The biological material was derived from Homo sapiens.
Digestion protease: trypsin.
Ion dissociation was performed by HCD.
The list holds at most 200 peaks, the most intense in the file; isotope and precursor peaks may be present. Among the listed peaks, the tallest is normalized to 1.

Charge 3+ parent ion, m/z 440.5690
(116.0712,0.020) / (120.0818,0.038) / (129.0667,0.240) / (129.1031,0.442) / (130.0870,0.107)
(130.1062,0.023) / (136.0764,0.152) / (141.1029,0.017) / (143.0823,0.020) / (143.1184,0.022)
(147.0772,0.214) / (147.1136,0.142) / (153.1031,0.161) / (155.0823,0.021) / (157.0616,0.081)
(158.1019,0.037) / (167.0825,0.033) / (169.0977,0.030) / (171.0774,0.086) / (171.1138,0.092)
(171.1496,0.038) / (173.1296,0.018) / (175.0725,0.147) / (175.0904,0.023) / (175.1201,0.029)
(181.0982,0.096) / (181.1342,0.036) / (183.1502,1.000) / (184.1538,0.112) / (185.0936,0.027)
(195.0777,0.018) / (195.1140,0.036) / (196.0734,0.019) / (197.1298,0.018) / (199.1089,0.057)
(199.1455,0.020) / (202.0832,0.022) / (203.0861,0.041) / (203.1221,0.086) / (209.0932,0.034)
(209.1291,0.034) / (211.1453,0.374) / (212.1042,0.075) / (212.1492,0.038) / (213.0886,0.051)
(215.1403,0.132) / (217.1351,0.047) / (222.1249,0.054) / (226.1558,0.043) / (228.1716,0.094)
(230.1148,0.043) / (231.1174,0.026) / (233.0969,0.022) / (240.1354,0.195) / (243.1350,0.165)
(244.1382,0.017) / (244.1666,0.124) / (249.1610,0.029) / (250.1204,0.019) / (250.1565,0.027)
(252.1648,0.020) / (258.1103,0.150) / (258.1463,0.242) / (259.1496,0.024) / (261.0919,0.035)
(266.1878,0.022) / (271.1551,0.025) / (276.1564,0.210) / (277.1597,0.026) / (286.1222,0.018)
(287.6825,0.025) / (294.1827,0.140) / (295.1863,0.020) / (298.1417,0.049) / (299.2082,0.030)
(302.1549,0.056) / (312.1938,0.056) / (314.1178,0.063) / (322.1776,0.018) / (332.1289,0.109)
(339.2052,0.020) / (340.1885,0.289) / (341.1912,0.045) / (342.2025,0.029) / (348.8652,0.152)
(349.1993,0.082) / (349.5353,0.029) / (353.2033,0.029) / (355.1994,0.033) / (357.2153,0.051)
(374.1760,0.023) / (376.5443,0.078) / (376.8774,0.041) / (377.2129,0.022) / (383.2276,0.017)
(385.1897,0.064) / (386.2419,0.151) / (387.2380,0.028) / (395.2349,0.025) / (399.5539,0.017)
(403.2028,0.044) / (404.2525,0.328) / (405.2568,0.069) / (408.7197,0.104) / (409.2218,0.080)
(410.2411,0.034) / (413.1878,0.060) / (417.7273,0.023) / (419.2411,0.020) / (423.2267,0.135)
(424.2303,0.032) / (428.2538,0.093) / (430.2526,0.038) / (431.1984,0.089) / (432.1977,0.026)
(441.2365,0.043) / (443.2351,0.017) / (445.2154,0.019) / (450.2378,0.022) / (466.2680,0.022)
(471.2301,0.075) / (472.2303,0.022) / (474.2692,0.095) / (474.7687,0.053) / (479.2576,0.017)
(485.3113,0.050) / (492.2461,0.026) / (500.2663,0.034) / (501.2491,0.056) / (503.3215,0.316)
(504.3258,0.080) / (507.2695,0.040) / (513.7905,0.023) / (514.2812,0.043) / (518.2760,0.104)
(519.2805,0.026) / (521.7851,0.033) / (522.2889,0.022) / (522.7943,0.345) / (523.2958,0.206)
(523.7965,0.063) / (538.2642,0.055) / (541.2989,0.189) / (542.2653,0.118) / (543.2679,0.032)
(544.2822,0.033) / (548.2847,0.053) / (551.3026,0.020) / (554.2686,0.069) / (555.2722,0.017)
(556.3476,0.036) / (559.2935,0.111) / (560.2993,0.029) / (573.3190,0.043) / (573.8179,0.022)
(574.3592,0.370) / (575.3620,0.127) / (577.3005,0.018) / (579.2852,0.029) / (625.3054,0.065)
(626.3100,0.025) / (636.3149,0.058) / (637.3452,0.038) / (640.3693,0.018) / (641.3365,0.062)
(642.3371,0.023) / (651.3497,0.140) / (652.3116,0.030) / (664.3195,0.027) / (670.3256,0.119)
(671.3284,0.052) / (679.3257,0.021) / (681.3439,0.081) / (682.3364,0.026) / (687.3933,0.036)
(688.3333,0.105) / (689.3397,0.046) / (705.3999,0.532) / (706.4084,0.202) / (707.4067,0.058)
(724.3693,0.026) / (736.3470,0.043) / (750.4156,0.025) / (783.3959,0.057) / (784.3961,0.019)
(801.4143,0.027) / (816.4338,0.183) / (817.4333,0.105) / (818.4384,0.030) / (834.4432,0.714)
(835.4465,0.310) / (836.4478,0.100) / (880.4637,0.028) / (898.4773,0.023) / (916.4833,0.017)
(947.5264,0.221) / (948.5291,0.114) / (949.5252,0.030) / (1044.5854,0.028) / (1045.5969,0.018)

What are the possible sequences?
SSTPIEMAVKEK (99%)

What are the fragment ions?
129.10  y1-H2O
130.09  y1-NH3
130.11  y1-H2O 13C
147.08  a2
147.11  y1
157.06  b2-H2O
175.07  b2
252.16  y4^2+
258.11  b3-H2O
258.15  y2-H2O
259.15  y2-H2O 13C
276.16  y2
277.16  y2 13C
287.68  y5^2+
294.18  internal TPI-H2O
295.19  internal TPI-H2O 13C
299.21  internal AVK
302.15  internal MAV
312.19  internal TPI
314.12  internal EMA-H2O
322.18  internal PIE-H2O
332.13  internal EMA
339.21  internal VKE-H2O
340.19  internal PIE
341.19  internal PIE 13C
348.87  y9^3+
349.20  y9^3+ 13C
349.54  y9^3+ 13C2
353.20  y6^2+
357.22  internal VKE
374.18  internal IEM
386.24  y3-H2O
404.25  y3
405.26  y3 13C
408.72  y7-H2O^2+
409.22  y7-H2O^2+ 13C
417.73  y7^2+
428.25  internal AVKE
430.25  internal MAVK
431.20  internal EMAV
432.20  internal EMAV 13C
441.24  internal TPIE
445.22  internal IEMA
471.23  internal PIEM
472.23  internal PIEM 13C
474.27  y8^2+
474.77  y8^2+ 13C
485.31  y4-H2O
503.32  y4
504.33  y4 13C
513.79  y9-H2O^2+
514.28  y9-NH3^2+
522.79  y9^2+
523.30  y9^2+ 13C
523.80  y9^2+ 13C2
542.27  internal PIEMA
543.27  internal PIEMA 13C
556.35  y5-H2O
573.32  y10^2+
573.82  y10^2+ 13C
574.36  y5
575.36  y5 13C
641.34  internal PIEMAV
642.34  internal PIEMAV 13C
687.39  y6-H2O
705.40  y6
706.41  y6 13C
707.41  y6 13C2
816.43  y7-H2O
817.43  y7-H2O 13C
818.44  y7-H2O 13C2
834.44  y7
835.45  y7 13C
836.45  y7 13C2
947.53  y8
948.53  y8 13C
949.53  y8 13C2
1044.59  y9
1045.60  y9 13C